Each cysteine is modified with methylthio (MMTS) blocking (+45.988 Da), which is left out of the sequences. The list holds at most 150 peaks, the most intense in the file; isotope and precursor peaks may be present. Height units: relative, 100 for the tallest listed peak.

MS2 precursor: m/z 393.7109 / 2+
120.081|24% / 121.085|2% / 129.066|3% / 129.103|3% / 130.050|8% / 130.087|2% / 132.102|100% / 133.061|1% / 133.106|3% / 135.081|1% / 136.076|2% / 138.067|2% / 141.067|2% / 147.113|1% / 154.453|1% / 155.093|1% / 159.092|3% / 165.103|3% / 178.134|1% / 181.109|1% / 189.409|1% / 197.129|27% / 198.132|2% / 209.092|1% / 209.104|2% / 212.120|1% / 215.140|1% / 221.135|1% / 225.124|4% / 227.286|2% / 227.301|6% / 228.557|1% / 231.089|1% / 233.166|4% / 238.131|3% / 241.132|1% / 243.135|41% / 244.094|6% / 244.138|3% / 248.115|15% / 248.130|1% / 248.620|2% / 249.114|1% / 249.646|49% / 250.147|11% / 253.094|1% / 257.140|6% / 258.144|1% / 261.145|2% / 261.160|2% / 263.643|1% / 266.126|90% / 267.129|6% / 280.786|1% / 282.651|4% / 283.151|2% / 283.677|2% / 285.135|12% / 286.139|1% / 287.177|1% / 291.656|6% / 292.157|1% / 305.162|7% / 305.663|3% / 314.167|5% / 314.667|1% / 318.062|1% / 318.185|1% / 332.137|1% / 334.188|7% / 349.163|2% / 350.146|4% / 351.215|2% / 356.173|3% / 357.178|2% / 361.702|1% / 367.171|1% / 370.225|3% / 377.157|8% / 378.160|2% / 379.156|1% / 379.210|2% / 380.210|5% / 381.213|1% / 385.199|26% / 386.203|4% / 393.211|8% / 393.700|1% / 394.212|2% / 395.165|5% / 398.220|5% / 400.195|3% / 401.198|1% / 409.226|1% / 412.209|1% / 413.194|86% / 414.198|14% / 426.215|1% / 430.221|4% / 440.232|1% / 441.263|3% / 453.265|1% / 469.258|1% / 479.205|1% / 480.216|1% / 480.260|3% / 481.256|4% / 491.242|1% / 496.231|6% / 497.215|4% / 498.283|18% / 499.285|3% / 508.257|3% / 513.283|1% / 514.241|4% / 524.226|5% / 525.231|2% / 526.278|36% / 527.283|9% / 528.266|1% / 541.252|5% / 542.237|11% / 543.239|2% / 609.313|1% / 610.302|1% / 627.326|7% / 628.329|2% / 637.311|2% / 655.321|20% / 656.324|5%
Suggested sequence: GAHFIEL
How sure: 85%
Also possible: none
Modified residues: none
Calculated monoisotopic mass: 785.4072 Da
Error: +0.1 ppm
Explained intensity: 64%
Bond coverage: 5 of 6
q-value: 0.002
Observed mass: 785.407 Da
Specificity: one end was not made by the enzyme
Order taken from the database: G1-A2
Fragment matches:
| m/z | ion |
|---|---|
| 132.102 | y1 |
| 261.145 | y2 |
| 129.066 | b2 |
| 266.126 | b3 |
| 413.194 | b4 |
| 526.278 | b5 |
| 263.643 | b5++ |
| 655.321 | b6 |
| 243.135 | y2-H2O |
| 248.115 | b3-H2O |
| 637.311 | b6-H2O |
| 238.131 | a3 |
| 498.283 | a5 |
| 627.326 | a6 |
| 385.199 | p-NH3++ |
| 181.109 | AH-CO internal |
| 209.104 | AH internal |
| 233.166 | FI-CO internal |
| 257.140 | HF-CO internal |
| 261.160 | FI internal |
| 285.135 | HF internal |
| 356.173 | AHF internal |
| 398.220 | HFI internal |
| 469.258 | AHFI internal |
| 120.081 | immonium F |
| 121.085 | immonium F isotope |
| 133.106 | y1 isotope |
| 244.138 | y2-H2O isotope |
| 258.144 | HF-CO internal isotope |
| 267.129 | b3 isotope |
| 286.139 | HF internal isotope |
| 414.198 | b4 isotope |
| 499.285 | a5 isotope |
| 527.283 | b5 isotope |
| 628.329 | a6 isotope |
| 656.324 | b6 isotope |

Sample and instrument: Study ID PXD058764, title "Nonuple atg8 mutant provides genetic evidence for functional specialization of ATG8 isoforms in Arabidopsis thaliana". The sample comes from Arabidopsis thaliana. Proteins were digested with trypsin. Acquired on Orbitrap Exploris 480 with HCD.